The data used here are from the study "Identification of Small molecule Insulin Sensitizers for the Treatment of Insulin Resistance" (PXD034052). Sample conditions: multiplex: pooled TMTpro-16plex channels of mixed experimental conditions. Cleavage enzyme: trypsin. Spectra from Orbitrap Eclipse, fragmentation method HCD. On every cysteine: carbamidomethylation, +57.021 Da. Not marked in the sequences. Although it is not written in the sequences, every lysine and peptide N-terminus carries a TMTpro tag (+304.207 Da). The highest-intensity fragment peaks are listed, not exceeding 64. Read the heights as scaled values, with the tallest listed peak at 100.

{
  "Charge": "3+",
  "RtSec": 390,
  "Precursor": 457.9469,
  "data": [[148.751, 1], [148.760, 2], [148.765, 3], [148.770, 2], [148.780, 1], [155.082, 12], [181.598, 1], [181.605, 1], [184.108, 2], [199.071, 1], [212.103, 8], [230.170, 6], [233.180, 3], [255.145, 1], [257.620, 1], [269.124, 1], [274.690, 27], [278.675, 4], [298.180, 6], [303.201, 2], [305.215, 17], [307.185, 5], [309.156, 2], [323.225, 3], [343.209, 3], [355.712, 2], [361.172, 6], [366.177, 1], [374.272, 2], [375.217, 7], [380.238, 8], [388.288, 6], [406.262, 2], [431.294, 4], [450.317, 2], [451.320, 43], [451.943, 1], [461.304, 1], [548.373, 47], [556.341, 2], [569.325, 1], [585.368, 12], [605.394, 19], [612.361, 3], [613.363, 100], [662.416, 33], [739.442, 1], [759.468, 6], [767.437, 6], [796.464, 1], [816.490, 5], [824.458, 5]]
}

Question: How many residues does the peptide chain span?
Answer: 9 residues long.

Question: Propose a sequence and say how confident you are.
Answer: PGPGPGGPK
Certainty: probable, 85%
Lower-ranked matches: something unlisted [outside chance, 15%]

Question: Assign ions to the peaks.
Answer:
  451.32 y(1)
  548.37 y(2)
  274.69 y(2)(2+)
  605.39 y(3)
  303.20 y(3)(2+)
  662.42 y(4)
  759.47 y(5)
  380.24 y(5)(2+)
  816.49 y(6)
  556.34 b(3)
  613.36 b(4)
  767.44 b(6)
  824.46 b(7)
  374.27 a(1)
  431.29 a(2)
  585.37 a(4)
  739.44 a(6)
  796.46 a(7)
  451.94 precursor-H2O(3+)
  155.08 GP internal
  212.10 GPG internal
  269.12 GPGG internal
  309.16 GPGP internal
  366.18 PGPGG internal
  305.22 whole tag

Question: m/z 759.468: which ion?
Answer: m/z 759.468 is labelled y(5), which refers to the last 5 residues (PGGPK), charge 1+.

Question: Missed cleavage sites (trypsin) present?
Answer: No.